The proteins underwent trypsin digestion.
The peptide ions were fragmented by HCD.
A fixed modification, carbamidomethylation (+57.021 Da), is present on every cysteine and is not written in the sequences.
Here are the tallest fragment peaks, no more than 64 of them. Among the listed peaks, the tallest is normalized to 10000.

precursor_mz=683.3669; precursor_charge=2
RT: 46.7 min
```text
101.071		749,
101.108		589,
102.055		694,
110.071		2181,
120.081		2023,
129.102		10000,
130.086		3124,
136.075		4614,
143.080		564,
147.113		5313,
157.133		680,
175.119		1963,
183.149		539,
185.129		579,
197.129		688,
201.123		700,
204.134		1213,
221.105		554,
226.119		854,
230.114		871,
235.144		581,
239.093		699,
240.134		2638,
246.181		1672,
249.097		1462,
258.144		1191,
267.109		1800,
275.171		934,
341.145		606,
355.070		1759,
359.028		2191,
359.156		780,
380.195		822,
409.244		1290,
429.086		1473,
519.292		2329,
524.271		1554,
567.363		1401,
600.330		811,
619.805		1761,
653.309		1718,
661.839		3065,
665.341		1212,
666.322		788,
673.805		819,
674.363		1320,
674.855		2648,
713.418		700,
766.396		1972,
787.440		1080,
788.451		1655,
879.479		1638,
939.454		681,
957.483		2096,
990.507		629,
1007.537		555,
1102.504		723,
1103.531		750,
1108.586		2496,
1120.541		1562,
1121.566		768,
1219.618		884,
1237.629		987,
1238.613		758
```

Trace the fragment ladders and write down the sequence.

At charge 2+, a precursor m/z of 683.3669 gives a neutral mass of 1364.719 Da.

y ladder, starting at 19.018 for water plus a proton, read from the C-terminus:
y1 147.113: +128.095 = K
y2 246.181: +99.068 = V
y3 409.244: +163.063 = Y
y4 524.271: +115.027 = D
y5 653.309: +129.038 = E
y6 766.396: +113.087 = L/I
y7 879.479: +113.083 = L/I
y8 1007.537: +128.058 = Q
y9 1108.586: +101.049 = T
y10 1237.629: +129.043 = E
MH+ exceeds the last y ion by 128.10, corresponding to K

b ions read from the N-terminal end; the starting point is a proton (1.007):
b2 258.144: +257.137 = a gap consistent with E + K, or R + T
b? 600.330: +342.186 = a gap consistent with R + W
b? 713.418: +113.088 = L/I
b? 957.483: +244.065 = a gap consistent with D + E
b? 1120.541: +163.058 = Y
b? 1219.618: +99.077 = V
From the last b ion up to MH+ less water: 128.10 = K

So the match is KETQLLEDYVK, and its mass works out to 1364.719 Da. The mass differences alone cannot distinguish L from I.

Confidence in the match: confident, 99%
Ion assignments: {"imm(Q)": 101.07, "a1": 101.11, "imm(E)": 102.06, "y1-H2O": 129.10, "y1-NH3": 130.09, "imm(Y)": 136.08, "y1": 147.11, "int(TQ)": 230.11, "b2-H2O": 240.13, "y2": 246.18, "b2": 258.14, "int(ETQ-H2O)": 341.15, "int(ETQ)": 359.16, "y3": 409.24, "y4": 524.27, "b5": 600.33, "y5": 653.31, "prec-H2O++": 674.36, "prec-NH3++": 674.86, "b6": 713.42, "y6": 766.40, "y7": 879.48, "b8": 957.48, "y8-NH3": 990.51, "y8": 1007.54, "b9-NH3": 1103.53, "y9": 1108.59, "b9": 1120.54, "b10": 1219.62, "y10": 1237.63}